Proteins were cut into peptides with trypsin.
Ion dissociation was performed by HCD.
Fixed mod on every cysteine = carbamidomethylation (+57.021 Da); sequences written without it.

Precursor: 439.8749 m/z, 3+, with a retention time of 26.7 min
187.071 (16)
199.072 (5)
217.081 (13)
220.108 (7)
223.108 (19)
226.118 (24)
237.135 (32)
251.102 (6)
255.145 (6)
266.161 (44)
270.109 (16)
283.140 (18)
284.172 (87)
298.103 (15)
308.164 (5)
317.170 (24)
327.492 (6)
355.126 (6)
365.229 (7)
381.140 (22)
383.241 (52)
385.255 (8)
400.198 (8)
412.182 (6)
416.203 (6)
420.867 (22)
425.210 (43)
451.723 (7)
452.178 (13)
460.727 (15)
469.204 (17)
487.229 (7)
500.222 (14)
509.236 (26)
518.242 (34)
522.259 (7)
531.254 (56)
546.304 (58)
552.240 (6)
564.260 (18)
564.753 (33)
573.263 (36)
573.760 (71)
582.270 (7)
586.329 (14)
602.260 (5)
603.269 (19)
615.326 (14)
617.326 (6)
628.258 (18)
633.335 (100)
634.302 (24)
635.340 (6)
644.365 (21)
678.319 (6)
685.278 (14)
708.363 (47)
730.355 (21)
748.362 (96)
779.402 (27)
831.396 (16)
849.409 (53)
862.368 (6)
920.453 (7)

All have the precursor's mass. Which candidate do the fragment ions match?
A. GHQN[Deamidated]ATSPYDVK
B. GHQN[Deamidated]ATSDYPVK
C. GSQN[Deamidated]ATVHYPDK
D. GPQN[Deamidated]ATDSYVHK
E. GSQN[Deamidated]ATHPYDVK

Answer D: GPQN[Deamidated]ATDSYVHK. b and y ions that find a matching peak: 1 for A, 1 for B, 1 for C, 15 for D and 0 for E.

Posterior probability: 95%
Next best: GPQ[Deamidated]NATDSYVHK (prob. 5%)
Peak identities (first sequence): 633.335 y5 | 748.362 y6 | 284.172 y2 | 573.760 y10-NH3^2+ | 546.304 y4 | 849.409 y7 | 383.241 y3 | 266.161 y2-H2O | 425.210 y7^2+ | 573.263 y10-H2O^2+ | 518.242 y9^2+ | 237.135 int(VH) | 509.236 y9-H2O^2+ | 226.118 int(PQ) | 317.170 y5^2+ | 381.140 b4-NH3 | 420.867 y11^3+ | 730.355 y6-H2O | 223.108 int(SY-CO) | 628.258 int(PQN[Deamidated]ATD) | 283.140 b3 | 469.204 b5 | 831.396 y7-H2O | 187.071 int(N[Deamidated]A) | 460.727 y8^2+ | 615.326 y5-H2O | 685.278 b7 | 452.178 b5-NH3 | 217.081 int(TD) | 400.198 int(YVH) | 451.723 y8-H2O^2+ | 582.270 y10^2+ | 487.229 int(SYVH) | 365.229 y3-H2O | 920.453 y8 | 412.182 int(PQN[Deamidated]A) | 416.203 y7-H2O^2+ | 255.145 a3 | 552.240 b6-H2O | 251.102 int(SY) | 308.164 y5-H2O^2+ | 199.072 int(TD-H2O)